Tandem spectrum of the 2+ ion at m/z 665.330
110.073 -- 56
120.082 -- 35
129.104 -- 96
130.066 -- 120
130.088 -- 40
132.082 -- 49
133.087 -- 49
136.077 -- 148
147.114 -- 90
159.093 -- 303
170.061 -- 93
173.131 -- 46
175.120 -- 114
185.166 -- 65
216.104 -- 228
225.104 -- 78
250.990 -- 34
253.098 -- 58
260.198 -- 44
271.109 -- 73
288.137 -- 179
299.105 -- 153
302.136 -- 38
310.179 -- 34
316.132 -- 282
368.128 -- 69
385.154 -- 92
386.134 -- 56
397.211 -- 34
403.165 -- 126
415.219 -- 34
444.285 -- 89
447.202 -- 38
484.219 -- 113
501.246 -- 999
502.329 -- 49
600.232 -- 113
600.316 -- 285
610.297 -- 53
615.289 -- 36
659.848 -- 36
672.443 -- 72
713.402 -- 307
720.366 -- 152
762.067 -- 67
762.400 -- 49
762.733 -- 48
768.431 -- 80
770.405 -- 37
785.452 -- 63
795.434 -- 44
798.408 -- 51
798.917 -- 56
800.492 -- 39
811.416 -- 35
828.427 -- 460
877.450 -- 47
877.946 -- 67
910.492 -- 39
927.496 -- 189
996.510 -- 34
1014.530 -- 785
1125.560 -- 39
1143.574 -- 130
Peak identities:
501.246	y5
1014.530	y10
828.427	y8
713.402	y7
159.093	immonium W
600.316	y6
316.132	b2
927.496	y9
288.137	a2
1143.574	y11
403.165	b3
175.120	y1
484.219	b4-H2O
385.154	b3-H2O
1125.560	y11-H2O
302.136	internal SVD
996.510	y10-H2O
415.219	internal SVDL
Putative peptide: WESVDLVPGGDR [confident]
PTMs: none; Monoisotopic mass: 1328.6361 Da; Bonds covered: 8 of 11; Protein: Carbonic anhydrase 5B, mitochondrial (CA5B, Q9Y2D0); Protein's organism: Homo sapiens; Observed mass: 1328.645 Da

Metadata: The sample analysed here came from Homo sapiens. Fragmentation method: HCD.